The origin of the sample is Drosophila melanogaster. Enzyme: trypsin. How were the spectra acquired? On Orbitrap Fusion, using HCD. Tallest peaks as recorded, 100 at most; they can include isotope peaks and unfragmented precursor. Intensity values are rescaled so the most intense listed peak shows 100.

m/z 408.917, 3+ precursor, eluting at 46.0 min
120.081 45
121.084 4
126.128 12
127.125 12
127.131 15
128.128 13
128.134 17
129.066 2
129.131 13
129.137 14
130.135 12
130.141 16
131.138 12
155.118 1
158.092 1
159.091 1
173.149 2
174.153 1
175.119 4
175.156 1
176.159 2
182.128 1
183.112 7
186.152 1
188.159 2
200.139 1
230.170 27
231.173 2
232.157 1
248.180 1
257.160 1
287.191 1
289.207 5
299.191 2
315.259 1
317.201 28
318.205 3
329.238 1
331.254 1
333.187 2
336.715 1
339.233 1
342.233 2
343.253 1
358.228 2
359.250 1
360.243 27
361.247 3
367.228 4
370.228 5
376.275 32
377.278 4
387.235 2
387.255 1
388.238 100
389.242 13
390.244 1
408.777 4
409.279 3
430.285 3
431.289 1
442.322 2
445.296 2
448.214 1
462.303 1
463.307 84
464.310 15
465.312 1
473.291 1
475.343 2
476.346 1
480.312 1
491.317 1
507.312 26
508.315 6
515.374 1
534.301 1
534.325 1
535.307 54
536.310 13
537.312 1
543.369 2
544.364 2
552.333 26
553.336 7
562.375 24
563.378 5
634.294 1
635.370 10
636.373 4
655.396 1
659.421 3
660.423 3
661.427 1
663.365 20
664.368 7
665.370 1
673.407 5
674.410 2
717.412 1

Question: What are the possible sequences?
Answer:
- [TMT6plex]-SAFQVSK[TMT6plex] [high]

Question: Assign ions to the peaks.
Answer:
immonium F 120.08
immonium F iso1 121.08
reporter 126.13
reporter 127.13
reporter 127.13
reporter 128.13
reporter 128.13
reporter 129.13
reporter 129.14
reporter 130.14
reporter 130.14
reporter 131.14
cleaved tag 230.17
cleaved tag iso1 231.17
y2++ 232.16
a1 289.21
b1 317.20
b1 iso1 318.21
y4-H2O++ 336.72
y1-NH3 359.25
a2 360.24
a2 iso1 361.25
b2-H2O 370.23
y1 376.28
y1 iso1 377.28
b2 388.24
b2 iso1 389.24
b2 iso2 390.24
y2-H2O 445.30
y2 463.31
y2 iso1 464.31
y2 iso2 465.31
a3 507.31
a3 iso1 508.32
b3 535.31
b3 iso1 536.31
b3 iso2 537.31
y3-H2O 544.36
y3 562.38
y3 iso1 563.38
a4 635.37
a4 iso1 636.37
b4 663.37
b4 iso1 664.37
b4 iso2 665.37
y4-NH3 673.41
y4-NH3 iso1 674.41

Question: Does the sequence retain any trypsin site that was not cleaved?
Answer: There are none.

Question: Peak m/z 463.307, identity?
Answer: m/z 463.307, ion y2, the last 2 residues (SK), charge 1+.